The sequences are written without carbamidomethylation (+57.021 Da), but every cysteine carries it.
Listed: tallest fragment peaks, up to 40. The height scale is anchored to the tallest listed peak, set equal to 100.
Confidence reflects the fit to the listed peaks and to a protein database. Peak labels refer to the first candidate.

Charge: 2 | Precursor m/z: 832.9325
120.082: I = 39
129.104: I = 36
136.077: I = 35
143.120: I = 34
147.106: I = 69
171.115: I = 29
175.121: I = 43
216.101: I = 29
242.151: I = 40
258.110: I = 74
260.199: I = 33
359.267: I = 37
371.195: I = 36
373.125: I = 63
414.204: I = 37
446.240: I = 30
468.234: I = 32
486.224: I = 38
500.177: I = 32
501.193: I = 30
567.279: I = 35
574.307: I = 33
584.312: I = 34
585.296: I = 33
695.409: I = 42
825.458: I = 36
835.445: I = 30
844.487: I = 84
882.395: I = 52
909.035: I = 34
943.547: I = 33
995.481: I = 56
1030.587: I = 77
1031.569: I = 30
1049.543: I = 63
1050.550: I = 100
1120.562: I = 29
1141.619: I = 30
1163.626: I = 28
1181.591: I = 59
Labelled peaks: y1+ +R at 175.121 | y8+ at 882.395 | y9+ +L at 995.481 | y11+ +SV at 1181.591 | b3+ +AAD at 258.110 | b4+ +I at 371.195
Best hit: AADIISVLAMTMSGER, 0.90
Mods: none; Elemental formula: C69H121N19O24S2; Theoretical neutral mass: 1663.8273 Da; Precursor mass error: +13.9 ppm; Protein: 26S proteasome non-ATPase regulatory subunit 2 (PSMD2, Q13200); Taxon: Homo sapiens; Cleavage: one end was not made by the enzyme; Residues the ladder does not order: A1-D3, S6-V7, A9-E15

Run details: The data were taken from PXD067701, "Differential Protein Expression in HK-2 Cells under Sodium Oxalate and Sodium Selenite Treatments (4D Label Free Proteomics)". The biological source of the sample is Homo sapiens. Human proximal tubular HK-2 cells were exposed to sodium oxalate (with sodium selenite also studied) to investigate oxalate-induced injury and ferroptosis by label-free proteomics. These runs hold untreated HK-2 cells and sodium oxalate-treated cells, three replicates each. The sample: strain: HK-2; material: cells. Digest: trypsin. Instrument = Q Exactive; fragmentation = HCD.